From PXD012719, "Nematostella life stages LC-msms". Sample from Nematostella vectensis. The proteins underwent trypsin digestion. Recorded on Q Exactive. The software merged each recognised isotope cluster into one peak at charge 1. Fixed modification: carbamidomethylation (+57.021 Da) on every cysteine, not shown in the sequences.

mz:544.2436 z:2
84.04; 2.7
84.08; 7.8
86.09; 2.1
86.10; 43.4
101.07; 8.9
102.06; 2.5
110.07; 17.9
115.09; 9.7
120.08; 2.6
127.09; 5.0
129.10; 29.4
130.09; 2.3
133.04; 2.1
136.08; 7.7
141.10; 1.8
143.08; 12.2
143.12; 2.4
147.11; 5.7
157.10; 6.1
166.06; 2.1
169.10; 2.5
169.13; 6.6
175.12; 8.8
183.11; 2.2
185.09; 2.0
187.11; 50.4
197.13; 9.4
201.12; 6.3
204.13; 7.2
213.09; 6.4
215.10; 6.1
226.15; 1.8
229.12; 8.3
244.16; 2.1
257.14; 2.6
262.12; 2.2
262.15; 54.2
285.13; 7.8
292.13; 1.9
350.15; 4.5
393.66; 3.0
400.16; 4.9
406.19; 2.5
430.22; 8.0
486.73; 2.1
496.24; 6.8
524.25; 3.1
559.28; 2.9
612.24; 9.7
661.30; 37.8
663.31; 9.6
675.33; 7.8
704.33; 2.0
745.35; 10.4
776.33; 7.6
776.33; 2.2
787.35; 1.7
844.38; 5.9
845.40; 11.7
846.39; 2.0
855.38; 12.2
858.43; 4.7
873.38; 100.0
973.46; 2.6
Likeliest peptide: DVPDHFDSR, 99%
Modifications: none
Formula: C46H66N14O17
Precursor mass error: -0.4 ppm
Cleavages seen: 7 of 8
From protein: Peptidase C1A papain C-terminal domain-containing protein (NEMVEDRAFT_v1g191860, A7SNX0)
Taxon: Nematostella vectensis
Observed mass: 1086.473 Da
Specificity: one end was not made by the enzyme
Order not shown by the fragments: F6-D7
Explained peaks: 110.07 = imm. H | 120.08 = imm. F | 169.13 = int(VP-28) | 175.12 = y1 | 185.09 = int(PD-28) | 187.11 = a2 | 197.13 = int(VP) | 213.09 = int(PD) | 215.10 = b2 | 257.14 = int(HF-28) | 262.15 = y2 | 285.13 = int(HF) | 350.15 = int(PDH) | 400.16 = int(DHF) | 486.73 = y8^2 | 524.25 = y4 | 612.24 = int(PDHFD) | 661.30 = y5 | 776.33 = y6 | 855.38 = y7-18 | 873.38 = y7